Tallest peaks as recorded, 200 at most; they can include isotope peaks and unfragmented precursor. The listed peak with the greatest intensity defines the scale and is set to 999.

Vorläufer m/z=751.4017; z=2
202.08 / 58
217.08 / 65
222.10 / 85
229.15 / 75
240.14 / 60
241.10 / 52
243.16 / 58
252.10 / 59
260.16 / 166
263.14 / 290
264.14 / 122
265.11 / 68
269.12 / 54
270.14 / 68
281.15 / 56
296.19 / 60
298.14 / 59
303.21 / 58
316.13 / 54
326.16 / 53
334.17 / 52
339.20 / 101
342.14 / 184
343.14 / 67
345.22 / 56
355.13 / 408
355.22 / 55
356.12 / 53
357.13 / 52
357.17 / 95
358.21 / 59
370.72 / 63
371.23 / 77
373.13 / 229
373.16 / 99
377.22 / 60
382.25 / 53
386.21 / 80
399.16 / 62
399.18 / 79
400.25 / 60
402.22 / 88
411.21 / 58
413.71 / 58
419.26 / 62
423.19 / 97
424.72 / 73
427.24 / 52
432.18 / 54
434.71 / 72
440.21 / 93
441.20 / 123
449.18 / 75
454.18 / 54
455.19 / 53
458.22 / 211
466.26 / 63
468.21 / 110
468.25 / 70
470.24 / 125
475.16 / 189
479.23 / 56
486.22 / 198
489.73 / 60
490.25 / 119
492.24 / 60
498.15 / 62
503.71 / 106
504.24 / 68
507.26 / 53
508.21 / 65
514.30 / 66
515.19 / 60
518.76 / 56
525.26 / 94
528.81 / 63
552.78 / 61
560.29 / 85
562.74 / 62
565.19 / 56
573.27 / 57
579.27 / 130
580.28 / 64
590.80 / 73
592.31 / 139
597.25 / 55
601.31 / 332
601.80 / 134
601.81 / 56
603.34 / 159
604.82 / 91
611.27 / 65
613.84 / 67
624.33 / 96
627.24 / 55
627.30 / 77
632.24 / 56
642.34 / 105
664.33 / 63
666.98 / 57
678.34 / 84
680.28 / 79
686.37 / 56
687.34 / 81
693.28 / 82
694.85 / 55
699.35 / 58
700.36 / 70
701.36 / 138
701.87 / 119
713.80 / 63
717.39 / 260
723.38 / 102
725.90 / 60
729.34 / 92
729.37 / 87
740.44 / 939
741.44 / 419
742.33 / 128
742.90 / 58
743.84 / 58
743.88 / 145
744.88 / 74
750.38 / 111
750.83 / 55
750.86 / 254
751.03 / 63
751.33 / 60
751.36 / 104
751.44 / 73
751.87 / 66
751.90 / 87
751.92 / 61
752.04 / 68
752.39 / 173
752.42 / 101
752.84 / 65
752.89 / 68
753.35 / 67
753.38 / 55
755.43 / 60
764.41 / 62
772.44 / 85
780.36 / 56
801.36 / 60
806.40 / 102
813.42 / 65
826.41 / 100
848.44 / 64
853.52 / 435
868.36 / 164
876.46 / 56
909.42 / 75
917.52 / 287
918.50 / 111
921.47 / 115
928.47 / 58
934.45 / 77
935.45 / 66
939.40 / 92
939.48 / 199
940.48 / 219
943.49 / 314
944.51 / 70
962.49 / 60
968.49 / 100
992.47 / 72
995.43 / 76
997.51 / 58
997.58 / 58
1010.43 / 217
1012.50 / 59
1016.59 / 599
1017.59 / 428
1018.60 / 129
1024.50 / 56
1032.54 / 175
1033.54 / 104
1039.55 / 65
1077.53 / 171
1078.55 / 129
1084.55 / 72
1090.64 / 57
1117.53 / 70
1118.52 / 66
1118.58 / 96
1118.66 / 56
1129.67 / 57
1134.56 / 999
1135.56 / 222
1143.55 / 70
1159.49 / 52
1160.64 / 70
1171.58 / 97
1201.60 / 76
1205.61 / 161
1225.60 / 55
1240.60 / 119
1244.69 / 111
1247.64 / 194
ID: EQDIYLPIANVAR (90%)
PTMs: none | Molecular formula: C67H108N18O21 | Explained intensity: 21% | Backbone bonds with an ion: 6 of 12 | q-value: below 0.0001 | Order taken from the database: E1-Q2, P7-N10, V11-R13
Annotation: {"345.22": "y3", "355.13": "b3-H2O", "357.17": "int. QDI", "370.72": "y7²⁺", "373.13": "b3", "458.22": "a4", "468.21": "b4-H2O", "486.22": "b4", "613.84": "y11-H2O²⁺", "632.24": "b5-NH3", "740.44": "y7", "741.44": "y7+i", "742.90": "prec-NH3²⁺", "853.52": "y8", "1016.59": "y9", "1017.59": "y9+i", "1018.60": "y9+2i", "1129.67": "y10", "1244.69": "y11"}

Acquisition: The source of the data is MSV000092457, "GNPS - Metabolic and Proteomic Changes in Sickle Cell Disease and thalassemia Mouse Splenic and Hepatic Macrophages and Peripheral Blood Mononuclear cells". Species: Mus musculus. The study asks how macrophage metabolism and proteome are reprogrammed in two mouse models of beta-globin disorders: Berkeley sickle cell mice (Berk-ss) and beta-thalassemia mice (Hbbth3/+). Both are compared with background C57BL6/J mice. Spleen macrophages, liver macrophages and peripheral blood mononuclear cells were profiled by metabolomics and proteomics. Recorded for this sample: material: spleen macrophages; health: beta-thalassemia; genotype: Hbbth3/+ (heterozygous beta1/beta2 globin deletion). Proteolysis: trypsin. Tandem mass spectra were obtained on timsTOF Pro 2.